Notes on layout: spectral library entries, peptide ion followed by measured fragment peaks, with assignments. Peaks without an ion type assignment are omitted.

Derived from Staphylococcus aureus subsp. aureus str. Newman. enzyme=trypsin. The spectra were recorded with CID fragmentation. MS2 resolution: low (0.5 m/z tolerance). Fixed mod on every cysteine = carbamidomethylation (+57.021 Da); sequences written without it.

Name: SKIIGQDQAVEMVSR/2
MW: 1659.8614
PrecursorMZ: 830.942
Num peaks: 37
262.2 5 y2
311.2 11 b3-H2O
329.2 12 b3
414.4 5 a4
442.4 18 b4
492.3 17 y4
493.3 5 y4 M+1
621.3 26 y5
622.3 7 y5 M+1
627.3 5 b6
667.0 5 y12^2
720.4 13 y6
723.5 20 y13^2
742.4 20 b7
743.5 6 b7 M+1
791.5 19 y7
822.2 28 precursor-H2O^2
870.5 5 b8
902.5 9 y8-NH3
919.5 24 y8
920.6 10 y8 M+1
941.6 6 b9
1034.5 37 y9
1035.5 16 y9 M+1
1162.6 16 y10
1163.7 7 y10 M+1
1169.6 10 b11
1170.7 6 b11 M+1
1202.6 6 y11-NH3
1219.6 100 y11
1220.6 48 y11 M+1
1332.7 51 y12
1333.8 36 y12 M+1
1399.7 9 b13
1400.8 6 b13 M+1
1445.7 15 y13
1446.8 11 y13 M+1
ID confidence: 99%

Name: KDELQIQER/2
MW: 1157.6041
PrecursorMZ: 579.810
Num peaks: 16
244.2 6 b2
432.4 14 y3
486.3 6 b4
545.4 20 y4
571.0 100 precursor-H2O^2
597.3 7 b5-NH3
673.3 21 y5
674.5 6 y5 M+1
727.6 8 b6
786.5 21 y6
787.5 8 y6 M+1
915.5 21 y7
916.6 8 y7 M+1
984.6 4 b8
1030.6 37 y8
1031.6 20 y8 M+1
ID confidence: 99%

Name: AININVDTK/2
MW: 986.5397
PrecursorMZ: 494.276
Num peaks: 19
157.2 11 a2
185.1 12 b2
248.1 5 y2
299.2 8 b3
363.2 8 y3
402.2 14 y7^2
412.2 8 b4
458.8 3 y8^2
462.3 5 y4
485.3 31 precursor-H2O^2
526.4 2 b5
576.3 26 y5
625.3 6 b6
689.4 16 y6
740.4 6 b7
785.4 2 y7-H2O
786.5 3 y7-NH3
803.4 100 y7
841.6 2 b8
ID confidence: 99%